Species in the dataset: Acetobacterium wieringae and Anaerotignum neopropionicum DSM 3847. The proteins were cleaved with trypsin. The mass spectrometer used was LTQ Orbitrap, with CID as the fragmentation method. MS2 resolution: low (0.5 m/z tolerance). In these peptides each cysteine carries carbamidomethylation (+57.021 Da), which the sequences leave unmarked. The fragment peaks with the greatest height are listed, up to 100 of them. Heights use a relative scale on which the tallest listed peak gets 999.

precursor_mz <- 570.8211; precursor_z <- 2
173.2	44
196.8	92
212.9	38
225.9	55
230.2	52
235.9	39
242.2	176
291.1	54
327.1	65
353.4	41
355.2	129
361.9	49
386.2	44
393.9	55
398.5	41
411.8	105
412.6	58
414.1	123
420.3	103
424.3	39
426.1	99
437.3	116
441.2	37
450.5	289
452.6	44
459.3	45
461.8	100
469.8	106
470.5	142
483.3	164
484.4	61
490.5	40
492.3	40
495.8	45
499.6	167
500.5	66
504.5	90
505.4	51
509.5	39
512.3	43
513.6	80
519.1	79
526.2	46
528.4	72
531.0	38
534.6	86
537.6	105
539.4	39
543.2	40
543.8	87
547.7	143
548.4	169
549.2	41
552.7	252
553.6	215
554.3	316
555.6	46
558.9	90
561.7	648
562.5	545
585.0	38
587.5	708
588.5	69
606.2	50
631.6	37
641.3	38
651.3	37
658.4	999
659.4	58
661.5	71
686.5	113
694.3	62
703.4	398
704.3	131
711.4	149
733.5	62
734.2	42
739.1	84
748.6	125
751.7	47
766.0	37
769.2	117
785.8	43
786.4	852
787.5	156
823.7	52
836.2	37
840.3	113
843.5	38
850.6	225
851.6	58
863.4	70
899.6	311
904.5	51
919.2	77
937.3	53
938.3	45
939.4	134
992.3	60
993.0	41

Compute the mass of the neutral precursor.
M = (m/z − 1.00728) × 2 = 1139.628 Da.

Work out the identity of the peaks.
b3+ (242.2), y3+ (291.1), b4+ (355.2), y9++ (450.5), b5+ (483.3), b5+ M+1 (484.4), b6+ (554.3), parent-H2O++ (561.7), y6+ (587.5), y6+ M+1 (588.5), y7+ (658.4), y7+ M+1 (659.4), y8+ (786.4), y8+ M+1 (787.5), b9+ (850.6), b9+ M+1 (851.6), y9+ (899.6)

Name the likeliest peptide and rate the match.
- AAVIQAPQASGK (99%)